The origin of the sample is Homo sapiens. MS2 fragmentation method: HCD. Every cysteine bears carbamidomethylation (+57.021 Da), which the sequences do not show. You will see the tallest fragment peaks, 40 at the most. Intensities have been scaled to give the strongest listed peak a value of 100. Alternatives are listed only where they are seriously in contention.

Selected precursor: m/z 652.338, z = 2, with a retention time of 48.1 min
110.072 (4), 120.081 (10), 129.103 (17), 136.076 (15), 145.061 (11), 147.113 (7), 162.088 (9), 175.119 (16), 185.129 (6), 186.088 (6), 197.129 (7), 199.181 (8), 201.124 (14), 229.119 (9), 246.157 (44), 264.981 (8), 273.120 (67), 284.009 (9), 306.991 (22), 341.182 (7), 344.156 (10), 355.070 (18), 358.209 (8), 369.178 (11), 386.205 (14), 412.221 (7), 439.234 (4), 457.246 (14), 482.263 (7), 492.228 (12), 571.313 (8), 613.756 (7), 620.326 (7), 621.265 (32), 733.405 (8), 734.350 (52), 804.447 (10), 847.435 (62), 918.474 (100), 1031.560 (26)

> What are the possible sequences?
SGQIALLEMDAR (confident)

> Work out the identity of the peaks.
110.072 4 ?
120.081 10 ?
129.103 17 ?
136.076 15 ?
145.061 11 b2
147.113 7 ?
162.088 9 ?
175.119 16 y1
185.129 6 internal IA
186.088 6 internal GQ
197.129 7 ?
199.181 8 ?
201.124 14 ?
229.119 9 ?
246.157 44 y2
264.981 8 ?
273.120 67 b3
284.009 9 ?
306.991 22 ?
341.182 7 ?
344.156 10 y3-NH3
355.070 18 ?
358.209 8 a4
369.178 11 b4-NH3
386.205 14 b4
412.221 7 ?
439.234 4 b5-H2O
457.246 14 b5
482.263 7 ?
492.228 12 y4
571.313 8 y10-H2O++
613.756 7 ?
620.326 7 ?
621.265 32 y5
733.405 8 ?
734.350 52 y6
804.447 10 ?
847.435 62 y7
918.474 100 y8
1031.560 26 y9

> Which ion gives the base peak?
m/z 918.474 corresponds to y8, i.e. the last 8 residues (ALLEMDAR), charge 1+.

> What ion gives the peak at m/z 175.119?
Ion: y1. m/z: 175.119. Corresponds to the last residue (R), charge 1+.